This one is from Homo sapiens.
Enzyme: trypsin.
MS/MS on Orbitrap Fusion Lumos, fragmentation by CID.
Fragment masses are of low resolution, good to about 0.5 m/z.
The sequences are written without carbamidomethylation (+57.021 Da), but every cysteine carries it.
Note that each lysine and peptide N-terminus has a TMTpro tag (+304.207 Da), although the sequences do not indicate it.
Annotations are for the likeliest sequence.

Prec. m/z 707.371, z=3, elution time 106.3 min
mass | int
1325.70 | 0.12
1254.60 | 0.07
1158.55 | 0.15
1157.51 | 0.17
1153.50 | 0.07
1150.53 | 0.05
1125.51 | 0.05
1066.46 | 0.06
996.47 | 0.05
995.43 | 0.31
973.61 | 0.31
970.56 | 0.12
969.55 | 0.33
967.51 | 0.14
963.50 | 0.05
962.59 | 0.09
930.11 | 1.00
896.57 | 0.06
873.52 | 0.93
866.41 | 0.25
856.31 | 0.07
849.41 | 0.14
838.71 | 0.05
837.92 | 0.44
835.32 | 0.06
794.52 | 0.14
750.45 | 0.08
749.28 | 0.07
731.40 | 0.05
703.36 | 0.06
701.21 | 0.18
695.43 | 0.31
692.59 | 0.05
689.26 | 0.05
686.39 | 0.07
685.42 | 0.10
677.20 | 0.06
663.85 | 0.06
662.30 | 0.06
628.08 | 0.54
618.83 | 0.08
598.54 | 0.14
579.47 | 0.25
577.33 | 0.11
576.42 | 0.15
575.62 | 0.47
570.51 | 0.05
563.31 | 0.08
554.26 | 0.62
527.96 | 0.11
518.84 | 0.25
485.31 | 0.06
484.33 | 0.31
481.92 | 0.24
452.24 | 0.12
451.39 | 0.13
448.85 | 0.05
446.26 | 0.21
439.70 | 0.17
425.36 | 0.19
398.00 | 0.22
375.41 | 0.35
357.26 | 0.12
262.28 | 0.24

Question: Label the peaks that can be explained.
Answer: 262.28 (y2), 375.41 (y3), 446.26 (y4), 575.62 (y5), 703.36 (y6), 866.41 (y7), 995.43 (y8), 1066.46 (y9), 1153.50 (y10), 835.32 (y15 2+), 662.30 (b3), 896.57 (b5), 967.51 (b6), 484.33 (b6 2+), 527.96 (b7 2+), 1125.51 (b8), 563.31 (b8 2+), 1254.60 (b9), 628.08 (b9 2+), 837.92 (b12 2+), 873.52 (b13 2+), 930.11 (b14 2+), 973.61 (b15 2+), 357.26 (y3-H2O), 685.42 (y6-H2O), 849.41 (y7-NH3), 731.40 (b4-H2O), 554.26 (b8-H2O 2+), 618.83 (b9-H2O 2+), 996.47 (y8 isotope)

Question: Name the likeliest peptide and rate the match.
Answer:
1. FPLSFASAEYQEALSR | 99%

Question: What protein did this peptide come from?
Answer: N-acetylgalactosamine-6-sulfatase (GALNS, P34059), residues 452 to 467.

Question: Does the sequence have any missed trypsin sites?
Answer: Count: 0.

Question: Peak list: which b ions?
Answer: b3, b5, b6, b7, b8, b9, b12, b13, b14 and b15.

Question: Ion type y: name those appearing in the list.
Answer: y2, y3, y4, y5, y6, y7, y8, y9, y10 and y15.